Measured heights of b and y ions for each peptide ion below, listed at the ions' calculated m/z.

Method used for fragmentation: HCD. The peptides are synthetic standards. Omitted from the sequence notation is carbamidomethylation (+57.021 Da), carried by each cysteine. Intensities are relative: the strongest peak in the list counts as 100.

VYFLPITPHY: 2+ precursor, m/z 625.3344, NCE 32
263.139 100 b2
319.140 28 y2
364.192 24 y6^2+
410.207 44 b3
416.193 85 y3
517.241 16 y4
630.325 4 y5
727.377 94 y6
840.461 20 y7
987.530 22 y8
1150.593 3 y9

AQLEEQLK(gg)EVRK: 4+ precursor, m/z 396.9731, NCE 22
147.113 8 y1
200.103 56 b2
201.645 4 y3^2+
266.166 3 y4^2+
303.214 4 y2
313.187 21 b3
381.888 6 y8^3+
387.235 54 y5^2+
402.282 5 y3
442.230 16 b4
443.777 100 y6^2+
462.596 51 y10^3+
505.283 4 y11^3+
507.806 34 y7^2+
531.325 12 y4
571.272 8 b5
572.328 58 y8^2+
636.849 53 y9^2+
699.331 5 b6
773.463 3 y5

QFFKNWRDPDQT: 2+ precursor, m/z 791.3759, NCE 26
120.066 4 y1
248.124 74 y2
276.134 71 b2
423.203 21 b3
580.278 52 y9^2+
653.812 31 y10^2+
667.817 45 b10^2+
731.847 33 b11^2+
1159.549 12 y9
1306.617 9 y10
1334.628 100 b10

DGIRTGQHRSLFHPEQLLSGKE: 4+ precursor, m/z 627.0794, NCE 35
148.060 33 y1
276.155 14 y2
286.140 1 b3
333.177 9 y3
420.209 16 y4
442.241 2 b4
500.769 30 y9^2+
502.596 8 b13^3+
511.268 3 b9^2+
533.293 9 y5
534.946 1 b14^3+
543.289 1 b5
554.784 3 b10^2+
569.299 9 y10^2+
577.961 40 b15^3+
611.326 23 b11^2+
620.647 96 b16^3+
646.377 6 y6
658.342 34 b17^3+
684.860 35 b12^2+
696.036 5 b18^3+
725.047 4 b19^3+
728.369 1 b7
744.054 4 b20^3+
753.390 100 b13^2+
774.436 6 y7
786.752 1 b21^3+
866.437 10 b15^2+
903.478 4 y8
930.467 7 b16^2+
987.009 3 b17^2+
1000.531 2 y9

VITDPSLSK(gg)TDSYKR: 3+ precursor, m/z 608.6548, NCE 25
175.119 2 y1
213.160 20 b2
314.207 3 b3
429.234 2 b4
549.781 2 y8^2+
553.309 2 y4
606.323 2 y9^2+
649.839 2 y10^2+
668.336 1 y5
698.365 63 y11^2+
755.878 11 y12^2+
769.384 3 y6
806.402 100 y13^2+
862.944 9 y14^2+
1011.522 1 y7
1098.554 3 y8

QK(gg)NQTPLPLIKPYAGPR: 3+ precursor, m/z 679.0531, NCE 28
175.119 3 y1
330.677 5 y6^2+
371.204 8 b2
394.724 12 y7^2+
406.206 3 b6^2+
485.247 4 b3
511.275 4 b8^2+
556.335 86 y10^2+
563.294 7 y5
612.877 4 y11^2+
660.346 100 y6
661.403 45 y12^2+
711.927 32 y13^2+
714.353 4 b5
775.956 16 y14^2+
788.441 32 y7
811.406 5 b6
832.978 41 y15^2+
901.525 17 y8
924.490 12 b7
1014.609 4 y9
1111.662 47 y10
1321.799 9 y12

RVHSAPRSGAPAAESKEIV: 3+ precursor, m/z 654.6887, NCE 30
118.086 4 y1
231.170 16 y2
360.213 4 y3
402.733 2 b7^2+
510.278 10 b10^2+
551.305 2 b5
575.340 6 y5
594.323 16 b12^2+
629.842 28 b13^2+
694.363 100 b14^2+
737.879 66 b15^2+
801.927 50 b16^2+
866.448 36 b17^2+

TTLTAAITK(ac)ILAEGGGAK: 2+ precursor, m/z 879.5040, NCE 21
147.113 4 y1
203.103 4 b2
218.150 2 y2
275.171 6 y3
316.187 3 b3
332.193 5 y4
389.214 27 y5
417.234 11 b4
488.271 11 b5
518.257 32 y6
559.309 27 b6
589.294 64 y7
671.390 1 y14^2+
672.393 28 b7
702.378 39 y8
721.914 8 y15^2+
773.440 10 b8
778.456 16 y16^2+
815.462 49 y9
943.546 15 b9
985.568 36 y10
1056.630 23 b10
1086.615 100 y11
1169.714 26 b11
1199.699 51 y12
1240.751 10 b12
1270.737 49 y13
1341.774 23 y14
1369.794 7 b13
1426.815 1 b14
1442.821 16 y15
1483.837 2 b15
1555.905 2 y16
1611.895 2 b17